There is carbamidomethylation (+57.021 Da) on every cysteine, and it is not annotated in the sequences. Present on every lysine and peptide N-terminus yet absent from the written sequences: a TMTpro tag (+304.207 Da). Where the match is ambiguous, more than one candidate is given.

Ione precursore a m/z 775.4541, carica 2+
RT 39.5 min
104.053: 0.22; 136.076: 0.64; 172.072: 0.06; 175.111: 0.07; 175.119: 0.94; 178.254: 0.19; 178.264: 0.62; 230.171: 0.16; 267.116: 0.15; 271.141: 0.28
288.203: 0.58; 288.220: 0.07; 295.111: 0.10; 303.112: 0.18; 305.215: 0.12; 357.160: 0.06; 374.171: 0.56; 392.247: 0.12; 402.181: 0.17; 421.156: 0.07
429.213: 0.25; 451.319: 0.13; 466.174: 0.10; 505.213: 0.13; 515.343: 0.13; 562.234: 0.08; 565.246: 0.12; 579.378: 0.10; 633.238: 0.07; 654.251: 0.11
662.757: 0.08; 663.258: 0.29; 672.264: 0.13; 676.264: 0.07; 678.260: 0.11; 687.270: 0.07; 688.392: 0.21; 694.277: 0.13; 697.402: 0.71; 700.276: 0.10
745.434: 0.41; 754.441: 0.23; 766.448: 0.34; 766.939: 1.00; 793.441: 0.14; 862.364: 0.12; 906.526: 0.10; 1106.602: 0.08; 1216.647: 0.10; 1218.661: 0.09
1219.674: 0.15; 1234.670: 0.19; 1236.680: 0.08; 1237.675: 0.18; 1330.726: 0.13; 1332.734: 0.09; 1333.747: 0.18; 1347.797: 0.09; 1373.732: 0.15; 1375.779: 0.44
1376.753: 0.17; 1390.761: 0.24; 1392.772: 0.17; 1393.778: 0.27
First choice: SQSSVLEAIRR 0.99
PTMs: only the fixed ones
Mass error: +1.8 ppm
Intensity explained: 28%
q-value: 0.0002
Source protein: Collagen alpha-3(VI) chain (Col6a3, E9PWQ3)
Location: 1492-1502
Protein's organism: Mus musculus
Precursor neutral mass: 1548.894 Da
Stretches of unproven order: Q2-V5
What each peak is:
y1	175.119
intact tag	305.215
b1	392.247
y4	515.343
b10++	688.392
parent-H2O++	766.448
parent-NH3++	766.939
b5	793.441
b6	906.526
b8	1106.602
b9	1219.674
a10	1347.797
b10	1375.779

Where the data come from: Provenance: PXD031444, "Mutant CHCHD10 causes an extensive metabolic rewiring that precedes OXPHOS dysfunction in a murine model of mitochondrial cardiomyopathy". Organism(s): Mus musculus. Experimental condition: material: heart. Enzymatic digestion was performed using trypsin. Setup: Orbitrap Fusion Lumos, HCD.